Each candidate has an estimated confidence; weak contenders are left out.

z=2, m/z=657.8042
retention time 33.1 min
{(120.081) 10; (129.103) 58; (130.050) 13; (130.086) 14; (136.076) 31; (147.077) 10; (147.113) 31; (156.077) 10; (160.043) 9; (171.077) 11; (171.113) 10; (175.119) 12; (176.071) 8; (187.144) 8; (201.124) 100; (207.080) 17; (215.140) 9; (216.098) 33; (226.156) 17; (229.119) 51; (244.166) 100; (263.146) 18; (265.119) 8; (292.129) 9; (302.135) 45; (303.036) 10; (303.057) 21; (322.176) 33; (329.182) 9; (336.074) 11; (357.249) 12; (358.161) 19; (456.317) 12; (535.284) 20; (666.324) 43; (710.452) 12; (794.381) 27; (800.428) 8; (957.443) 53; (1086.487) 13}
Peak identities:
y(1): 175.12
y(5): 535.28
y(6): 666.32
y(7): 794.38
y(8): 957.44
y(9): 1086.49
b(2): 229.12
b(3): 358.16
a(2): 201.12
Imm-Y: 136.08
Best match: DLEYQMSTTAR
Assignment confidence: very strong
Alternative assignments: -
Modified residues: none
Chemical formula: C54H87N15O21S
Calculated monoisotopic mass: 1313.5922 Da
Mass error: +1.3 ppm
Matched intensity: 39%
Bonds covered: 6 of 10
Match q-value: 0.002
Specificity: one end was not made by the enzyme

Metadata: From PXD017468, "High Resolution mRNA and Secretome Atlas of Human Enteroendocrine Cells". The sample derives from Homo sapiens. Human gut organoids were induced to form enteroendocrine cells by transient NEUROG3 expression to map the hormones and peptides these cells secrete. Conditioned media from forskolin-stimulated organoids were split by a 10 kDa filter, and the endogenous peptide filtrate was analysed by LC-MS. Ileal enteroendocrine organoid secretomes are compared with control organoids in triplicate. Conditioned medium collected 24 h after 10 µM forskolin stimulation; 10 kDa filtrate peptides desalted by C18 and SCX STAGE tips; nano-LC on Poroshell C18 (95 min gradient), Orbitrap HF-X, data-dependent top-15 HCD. Proteins were subjected to digestion with trypsin. Fragmentation was done with HCD.